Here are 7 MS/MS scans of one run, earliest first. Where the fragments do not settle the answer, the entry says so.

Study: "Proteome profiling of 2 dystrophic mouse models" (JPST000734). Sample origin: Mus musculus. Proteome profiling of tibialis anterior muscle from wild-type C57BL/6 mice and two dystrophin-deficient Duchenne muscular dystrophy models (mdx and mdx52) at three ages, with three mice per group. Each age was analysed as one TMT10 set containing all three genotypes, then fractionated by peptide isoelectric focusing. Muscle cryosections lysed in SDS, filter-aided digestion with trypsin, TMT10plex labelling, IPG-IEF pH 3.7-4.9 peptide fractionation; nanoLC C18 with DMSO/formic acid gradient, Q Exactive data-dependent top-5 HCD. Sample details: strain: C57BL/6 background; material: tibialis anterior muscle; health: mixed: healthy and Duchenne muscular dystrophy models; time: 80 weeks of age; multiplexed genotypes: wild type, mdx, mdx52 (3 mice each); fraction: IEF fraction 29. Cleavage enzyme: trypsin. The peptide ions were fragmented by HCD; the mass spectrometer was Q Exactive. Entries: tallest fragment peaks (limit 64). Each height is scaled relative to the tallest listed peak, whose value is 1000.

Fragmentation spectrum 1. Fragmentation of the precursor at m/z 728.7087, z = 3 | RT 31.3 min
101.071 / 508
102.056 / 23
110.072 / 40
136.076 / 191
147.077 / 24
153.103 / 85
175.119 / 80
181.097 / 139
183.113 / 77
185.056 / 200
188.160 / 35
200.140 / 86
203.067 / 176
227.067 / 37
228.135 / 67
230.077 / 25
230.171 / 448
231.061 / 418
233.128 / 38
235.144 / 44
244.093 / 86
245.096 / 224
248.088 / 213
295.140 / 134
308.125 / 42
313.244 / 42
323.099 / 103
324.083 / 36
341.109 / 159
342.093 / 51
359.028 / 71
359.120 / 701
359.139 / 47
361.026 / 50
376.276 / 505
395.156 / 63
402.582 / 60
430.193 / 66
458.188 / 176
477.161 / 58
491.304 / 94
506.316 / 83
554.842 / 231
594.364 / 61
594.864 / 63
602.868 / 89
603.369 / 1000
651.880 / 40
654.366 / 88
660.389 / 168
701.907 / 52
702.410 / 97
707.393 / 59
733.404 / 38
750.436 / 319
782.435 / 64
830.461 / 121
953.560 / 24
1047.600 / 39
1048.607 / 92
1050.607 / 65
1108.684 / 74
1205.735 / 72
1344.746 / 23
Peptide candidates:
  DDQVYPM(ox)NPPK(tmt)YDK(tmt): fairly high
  DDQVYP(ox)MNPPK(tmt)YDK(tmt): very low
Localization is not certain.
Mods: oxidation on M7, a TMT 6/10/11-plex tag on K11 and a TMT 6/10/11-plex tag on K14
From protein: Myosin-1 (Myh1, Q5SX40)
Residues: 74-87
Taxon: Mus musculus
What each peak is under the best match: 603.369 is y6++; 359.120 is b3; 101.071 is imm Q; 376.276 is y1; 230.171 is tag ion; 231.061 is b2; 750.436 is y9-CH4SO++; 554.842 is y5++; 245.096 is internal PM(ox); 136.076 is imm Y; 458.188 is b4; 203.067 is a2; 660.389 is y7++; 341.109 is b3-H2O; 830.461 is internal PPK(tmt)YD; 491.304 is y2; 654.366 is y3; 244.093 is internal DQ; 200.140 is internal QV-CO; 506.316 is y4++; 1108.684 is y5; 1205.735 is y6; 228.135 is internal QV; 430.193 is a4; 782.435 is y9++; 594.864 is y6-H2O++ M+1; 594.364 is y6-H2O++; 342.093 is b3-NH3; 359.139 is internal PM(ox)N; 651.880 is y7-NH3++; 733.404 is internal PK(tmt)YD

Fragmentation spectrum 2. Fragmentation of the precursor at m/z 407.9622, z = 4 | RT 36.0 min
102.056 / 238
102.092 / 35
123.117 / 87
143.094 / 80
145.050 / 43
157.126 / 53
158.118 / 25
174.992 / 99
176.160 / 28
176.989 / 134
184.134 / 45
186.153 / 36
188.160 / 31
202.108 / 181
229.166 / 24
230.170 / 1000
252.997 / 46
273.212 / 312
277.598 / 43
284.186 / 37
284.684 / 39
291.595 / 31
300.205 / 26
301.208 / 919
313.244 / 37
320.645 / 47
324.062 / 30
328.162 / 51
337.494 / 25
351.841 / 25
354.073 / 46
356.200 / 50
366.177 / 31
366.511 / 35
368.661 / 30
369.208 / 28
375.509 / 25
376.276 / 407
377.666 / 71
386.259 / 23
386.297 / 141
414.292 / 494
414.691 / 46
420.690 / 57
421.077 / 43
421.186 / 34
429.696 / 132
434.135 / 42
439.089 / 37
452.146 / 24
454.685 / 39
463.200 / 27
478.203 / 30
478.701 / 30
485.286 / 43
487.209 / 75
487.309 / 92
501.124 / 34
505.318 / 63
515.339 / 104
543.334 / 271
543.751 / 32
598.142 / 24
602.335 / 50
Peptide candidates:
  (tmt)-ALELDSNNEK(tmt) with a calcium ion in place of two protons (+37.947 Da) (unlocalised): fairly high
From protein: Peptidyl-prolyl cis-trans isomerase FKBP4 (Fkbp4, P30416)
Residues: 345-354
Taxon: Mus musculus
What each peak is: 230.170 is tag ion; 301.208 is b1; 414.292 is b2; 376.276 is y1; 273.212 is a1; 543.334 is b3; 102.056 is imm E; 386.297 is a2; 429.696 is y5++; 515.339 is a3; 487.209 is y6++; 377.666 is y4-NH3++; 420.690 is y5-H2O++; 320.645 is y3-NH3++; 421.186 is y5-NH3++; 543.751 is y7++; 478.701 is y6-NH3++; 478.203 is y6-H2O++

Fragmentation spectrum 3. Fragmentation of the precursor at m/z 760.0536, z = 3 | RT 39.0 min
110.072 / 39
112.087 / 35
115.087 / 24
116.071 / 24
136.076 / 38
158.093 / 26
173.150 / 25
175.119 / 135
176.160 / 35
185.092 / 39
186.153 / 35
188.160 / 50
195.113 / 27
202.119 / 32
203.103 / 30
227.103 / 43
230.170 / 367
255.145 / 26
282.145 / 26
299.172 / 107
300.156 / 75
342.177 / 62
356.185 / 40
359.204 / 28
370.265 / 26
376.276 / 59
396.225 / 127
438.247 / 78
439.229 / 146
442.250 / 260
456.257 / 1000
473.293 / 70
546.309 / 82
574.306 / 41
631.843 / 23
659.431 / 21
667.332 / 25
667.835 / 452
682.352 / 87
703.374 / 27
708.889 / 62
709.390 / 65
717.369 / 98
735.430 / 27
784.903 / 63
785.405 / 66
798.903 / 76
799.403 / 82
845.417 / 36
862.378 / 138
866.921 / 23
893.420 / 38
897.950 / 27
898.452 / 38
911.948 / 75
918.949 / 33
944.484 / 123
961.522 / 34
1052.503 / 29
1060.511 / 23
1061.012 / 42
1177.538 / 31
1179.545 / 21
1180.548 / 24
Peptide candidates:
  (tmt)-PDSW(diox)DK(tmt)DVYPEPPSR: fairly high
Mods: a TMT 6/10/11-plex tag on the N-terminus, dioxidation on W4 and a TMT 6/10/11-plex tag on K6
From protein: NADH dehydrogenase [ubiquinone] 1 beta subcomplex subunit 10 (Ndufb10, Q9DCS9)
Residues: 2-16
Taxon: Mus musculus
What each peak is: 456.257 is y4; 667.835 is b7++; 230.170 is tag ion; 442.250 is b2; 439.229 is y4-NH3; 862.378 is b5; 175.119 is y1; 944.484 is y8; 717.369 is b8++; 682.352 is y6; 799.403 is b9++ M+1; 438.247 is y4-H2O; 798.903 is b9++; 911.948 is b11++; 473.293 is internal DK(tmt); 709.390 is y10++ M+1; 342.177 is y3-NH3; 708.889 is y10++; 227.103 is internal PE; 185.092 is internal PS; 136.076 is imm Y; 845.417 is y7; 112.087 is imm R-NH3; 918.949 is y13++; 359.204 is y3; 195.113 is internal PP; 282.145 is internal PPS; 158.093 is y1-NH3; 866.921 is y12-NH3++

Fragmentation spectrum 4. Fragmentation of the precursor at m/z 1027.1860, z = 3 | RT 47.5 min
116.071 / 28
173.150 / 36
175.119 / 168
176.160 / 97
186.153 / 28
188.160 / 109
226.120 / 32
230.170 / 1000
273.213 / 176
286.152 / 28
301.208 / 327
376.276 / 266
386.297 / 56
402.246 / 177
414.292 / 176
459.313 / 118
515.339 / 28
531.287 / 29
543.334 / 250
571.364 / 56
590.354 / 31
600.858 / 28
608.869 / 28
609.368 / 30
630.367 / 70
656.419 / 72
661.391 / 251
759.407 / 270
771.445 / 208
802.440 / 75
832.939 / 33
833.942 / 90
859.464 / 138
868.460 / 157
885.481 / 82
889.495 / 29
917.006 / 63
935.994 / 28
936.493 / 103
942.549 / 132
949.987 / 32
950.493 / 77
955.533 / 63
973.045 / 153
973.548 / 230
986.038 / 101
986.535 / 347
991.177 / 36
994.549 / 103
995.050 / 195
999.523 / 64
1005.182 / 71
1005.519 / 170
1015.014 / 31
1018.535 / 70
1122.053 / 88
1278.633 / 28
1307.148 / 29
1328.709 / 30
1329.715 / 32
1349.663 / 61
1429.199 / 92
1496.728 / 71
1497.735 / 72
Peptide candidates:
  (tmt)-AIEIDNK(tmt)C(cam)DFAYETM(ox)GTIEVQR via the M+2 peak: high
Mods: a TMT 6/10/11-plex tag on the N-terminus, a TMT 6/10/11-plex tag on K7, carbamidomethylation on C8 and oxidation on M15
What each peak is: 230.170 is tag ion; 301.208 is b1; 759.407 is b9++; 543.334 is b3; 771.445 is b5; 402.246 is y3; 273.213 is a1; 414.292 is b2; 1005.519 is precursor-CH4SO+++ M+1; 175.119 is y1; 868.460 is b11++; 885.481 is b6; 950.493 is b12++ M+1; 802.440 is y7; 1497.735 is y13-CH4SO M+1; 656.419 is b4; 1496.728 is y13-CH4SO; 1005.182 is precursor-CH4SO+++; 1349.663 is y12-CH4SO; 386.297 is a2; 832.939 is b10++; 949.987 is b12++; 531.287 is y4; 286.152 is y2-NH3; 515.339 is a3; 1278.633 is y11-CH4SO

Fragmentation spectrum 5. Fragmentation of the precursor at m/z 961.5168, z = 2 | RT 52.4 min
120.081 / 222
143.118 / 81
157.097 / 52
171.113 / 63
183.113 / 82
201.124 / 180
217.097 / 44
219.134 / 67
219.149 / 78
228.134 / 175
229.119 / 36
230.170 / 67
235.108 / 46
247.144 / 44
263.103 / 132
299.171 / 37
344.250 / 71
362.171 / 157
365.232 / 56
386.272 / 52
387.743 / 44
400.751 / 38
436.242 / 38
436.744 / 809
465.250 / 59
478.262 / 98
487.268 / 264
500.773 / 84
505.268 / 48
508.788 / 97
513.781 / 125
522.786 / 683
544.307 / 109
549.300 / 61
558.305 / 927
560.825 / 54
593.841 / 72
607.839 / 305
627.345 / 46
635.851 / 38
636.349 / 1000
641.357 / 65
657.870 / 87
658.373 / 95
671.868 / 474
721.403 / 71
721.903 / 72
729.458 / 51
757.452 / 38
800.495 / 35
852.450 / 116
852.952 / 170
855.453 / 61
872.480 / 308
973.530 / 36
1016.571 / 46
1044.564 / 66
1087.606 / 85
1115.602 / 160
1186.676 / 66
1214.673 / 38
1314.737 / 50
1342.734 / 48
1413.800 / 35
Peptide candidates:
  (tmt)-RGTGGVDTAAVGAVFDIS: high
Mods: a TMT 6/10/11-plex tag on the N-terminus
From protein: Creatine kinase M-type (Ckm, P07310)
Residues: 320-337
Taxon: Mus musculus
What each peak is: 636.349 is b12++; 558.305 is b10++; 522.786 is b9++; 671.868 is b13++; 872.480 is b7; 607.839 is b11++; 120.081 is imm F; 201.124 is y2-H2O; 228.134 is internal AVG; 852.952 is b16++ M+1; 1115.602 is b10; 362.171 is internal VFD; 263.103 is internal FD; 513.781 is b9-H2O++; 852.450 is b16++; 1087.606 is a10; 143.118 is internal AV-CO; 219.149 is internal VF-CO; 721.903 is b14++ M+1; 721.403 is b14++; 230.170 is tag ion; 219.134 is y2; 1044.564 is b9; 1186.676 is a11; 641.357 is b5-NH3; 171.113 is internal AV; 549.300 is b10-H2O++; 855.453 is b7-NH3; 157.097 is internal GV; 386.272 is b1; 729.458 is a6; 1314.737 is a13; 1342.734 is b13; 627.345 is b12-H2O++; 1016.571 is a9; 235.108 is internal FD-CO; 247.144 is internal VF; 1214.673 is b11; 757.452 is b6; 299.171 is internal AAVG; 229.119 is internal DI; 973.530 is b8

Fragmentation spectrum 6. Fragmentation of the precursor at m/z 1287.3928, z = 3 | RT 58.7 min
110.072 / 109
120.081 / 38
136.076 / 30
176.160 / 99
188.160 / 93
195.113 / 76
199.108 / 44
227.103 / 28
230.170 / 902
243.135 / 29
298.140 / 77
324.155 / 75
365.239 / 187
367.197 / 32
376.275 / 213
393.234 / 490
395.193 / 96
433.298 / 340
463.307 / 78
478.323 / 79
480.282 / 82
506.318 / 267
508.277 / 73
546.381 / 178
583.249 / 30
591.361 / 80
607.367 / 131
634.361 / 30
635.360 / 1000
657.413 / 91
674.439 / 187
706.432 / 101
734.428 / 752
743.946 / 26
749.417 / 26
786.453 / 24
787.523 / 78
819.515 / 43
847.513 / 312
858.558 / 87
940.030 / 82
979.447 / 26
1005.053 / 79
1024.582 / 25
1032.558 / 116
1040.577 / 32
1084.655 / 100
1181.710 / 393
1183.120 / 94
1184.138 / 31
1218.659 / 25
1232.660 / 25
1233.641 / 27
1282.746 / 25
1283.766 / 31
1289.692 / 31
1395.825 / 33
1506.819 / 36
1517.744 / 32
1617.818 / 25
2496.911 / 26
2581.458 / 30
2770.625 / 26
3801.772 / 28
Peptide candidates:
  (tmt)-YLEVIPFSDIK(tmt)DEAGN(deam)NVLTPPEAIQLGK(tmt) via the M+1 peak: low
  (tmt)-YLEVIPFSDIK(tmt)DEAGNN(deam)VLTPPEAIQLGK(tmt) via the M+1 peak: low
From protein: Microtubule-actin cross-linking factor 1, isoforms 1/2/3/4 (Macf1, Q9QXZ0)
Residues: 2636-2664
Taxon: Mus musculus
What each peak is under the best match: 635.360 is b3; 230.170 is tag ion; 734.428 is b4; 393.234 is b1; 1181.710 is y9; 433.298 is y2; 847.513 is b5; 506.318 is b2; 376.275 is y1; 674.439 is y4; 365.239 is a1; 546.381 is y3; 607.367 is a3; 706.432 is a4; 1084.655 is y8; 395.193 is internal PPEA; 1183.120 is b17++; 657.413 is y4-NH3; 858.558 is y6; 940.030 is b12++; 591.361 is y9++; 478.323 is a2; 787.523 is y5; 298.140 is internal PEA; 195.113 is internal PP; 324.155 is internal PPE; 508.277 is internal PPEAI; 199.108 is internal TP; 819.515 is a5; 120.081 is imm F; 1506.819 is y24++; 136.076 is imm Y; 243.135 is internal LE; 227.103 is internal PE; 1282.746 is y10; 1232.660 is b18++

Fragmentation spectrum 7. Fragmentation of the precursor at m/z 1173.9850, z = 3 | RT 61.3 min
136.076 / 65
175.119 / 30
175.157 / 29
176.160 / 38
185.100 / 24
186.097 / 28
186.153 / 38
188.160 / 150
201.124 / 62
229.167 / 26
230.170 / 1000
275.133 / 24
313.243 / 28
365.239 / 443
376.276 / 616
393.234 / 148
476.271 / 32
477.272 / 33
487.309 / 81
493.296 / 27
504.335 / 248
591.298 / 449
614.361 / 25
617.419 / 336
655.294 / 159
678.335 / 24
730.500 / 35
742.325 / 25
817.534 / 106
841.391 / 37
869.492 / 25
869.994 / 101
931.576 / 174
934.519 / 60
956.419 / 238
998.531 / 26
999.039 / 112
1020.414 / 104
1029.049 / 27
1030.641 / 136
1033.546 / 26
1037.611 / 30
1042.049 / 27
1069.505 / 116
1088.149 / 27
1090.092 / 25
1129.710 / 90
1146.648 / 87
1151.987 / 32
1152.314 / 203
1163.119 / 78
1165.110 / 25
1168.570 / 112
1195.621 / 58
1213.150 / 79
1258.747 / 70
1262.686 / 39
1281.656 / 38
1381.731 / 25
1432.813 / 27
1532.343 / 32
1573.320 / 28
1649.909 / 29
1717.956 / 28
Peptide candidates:
  (tmt)-YM(ox)DSYDIVLVK(tmt)EESLEVVNSILQK(tmt) via the M+2 peak: high
Mods: a TMT 6/10/11-plex tag on the N-terminus, oxidation on M2, a TMT 6/10/11-plex tag on K11 and a TMT 6/10/11-plex tag on K24
From protein: Cytosolic 5'-nucleotidase 3A (Nt5c3a, Q9D020)
Residues: 306-329
Taxon: Mus musculus
What each peak is: 230.170 is tag ion; 376.276 is y1; 591.298 is b3-CH4SO; 365.239 is a1; 617.419 is y3; 504.335 is y2; 956.419 is b6-CH4SO; 1152.314 is precursor-CH4SO+++ M+1; 931.576 is y6; 655.294 is b3; 393.234 is b1; 1030.641 is y7; 1069.505 is b7-CH4SO; 1168.570 is b8-CH4SO; 817.534 is y5; 1020.414 is b6; 1129.710 is y8; 487.309 is y2-NH3; 1258.747 is y9; 136.076 is imm Y; 201.124 is internal SL; 1281.656 is b9-CH4SO; 841.391 is b5-CH4SO; 730.500 is y4; 1151.987 is precursor-CH4SO+++; 476.271 is b2-CH4SO; 1037.611 is y14++; 742.325 is b4